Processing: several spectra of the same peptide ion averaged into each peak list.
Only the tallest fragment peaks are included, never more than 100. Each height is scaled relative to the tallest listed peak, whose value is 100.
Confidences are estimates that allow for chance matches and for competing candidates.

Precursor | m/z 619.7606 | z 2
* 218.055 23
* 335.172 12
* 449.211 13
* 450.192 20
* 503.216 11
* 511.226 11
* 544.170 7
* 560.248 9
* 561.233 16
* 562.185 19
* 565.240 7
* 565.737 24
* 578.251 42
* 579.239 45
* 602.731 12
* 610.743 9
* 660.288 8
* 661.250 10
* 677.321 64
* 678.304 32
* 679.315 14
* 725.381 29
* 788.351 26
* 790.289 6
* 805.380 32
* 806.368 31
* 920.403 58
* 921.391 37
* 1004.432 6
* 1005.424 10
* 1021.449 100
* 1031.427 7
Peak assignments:
y(9) 1021.45
y(6) 677.32
y(8) 920.40
y(5) 578.25
y(7) 805.38
y(7)-NH3 788.35
b(2) 218.06
b(5) 562.19
y(5)-NH3 561.23
y(4) 449.21
y(3) 335.17
y(9)²⁺ 511.23
b(6) 661.25
prec-H2O²⁺ 610.74
y(5)-H2O 560.25
y(6)-NH3 660.29
b(5)-H2O 544.17
y(9)-NH3 1004.43
b(7) 790.29
Match: GC(cam)TDQVENGMK (near certain, 99%)
Modified residues: carbamidomethylation on C2
Calculated mass: 1237.5067 Da
Bond coverage: 7 of 10

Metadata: The sample originates from Zea mays. Spectra were acquired by CID fragmentation.